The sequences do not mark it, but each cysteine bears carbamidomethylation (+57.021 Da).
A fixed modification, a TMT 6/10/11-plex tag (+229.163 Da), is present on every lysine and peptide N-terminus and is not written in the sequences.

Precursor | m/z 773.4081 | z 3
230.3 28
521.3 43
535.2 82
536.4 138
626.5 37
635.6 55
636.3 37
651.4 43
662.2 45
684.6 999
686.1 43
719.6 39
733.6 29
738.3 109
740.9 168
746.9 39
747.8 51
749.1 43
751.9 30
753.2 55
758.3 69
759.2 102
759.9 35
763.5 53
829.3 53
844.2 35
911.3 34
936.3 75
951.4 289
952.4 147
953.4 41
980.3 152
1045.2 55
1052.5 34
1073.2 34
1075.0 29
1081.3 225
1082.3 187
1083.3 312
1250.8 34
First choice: MSTLSYRPSDNVSSSTK, 0.99
Mods: only the fixed ones | Formula: C92[13C]8H166N24[15N]2O34S | Precursor mass error: +1.5 ppm | Bonds covered: 6 of 16 | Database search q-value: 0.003 | Source protein: Type-1 angiotensin II receptor (AGTR1, P30556) | Precursor neutral mass: 2317.202 Da | Stretches of unproven order: M1-L4, Y6-R7, P8-D10, N11-V12, S14-K17
Assignments: 684.6 [b10++]; 951.4 [y7]; 952.4 [y7 iso1]; 738.3 [y5]; 535.2 [b7++]; 662.2 [b4]; 521.3 [a3]; 651.4 [y4]; 749.1 [b5]; 1250.8 [y10]

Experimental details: Derived from Homo sapiens. Experimental condition: material: cells (streptavidin-enriched proximity-labeled proteins); genotype: doxycycline-inducible AT1R-APEX overexpression; extract: biotin-streptavidin enrichment; method: TMT multiplexed labeling, Orbitrap. The proteins underwent trypsin digestion. MS2 fragmentation method: CID. MS2 resolution: low (0.5 m/z tolerance).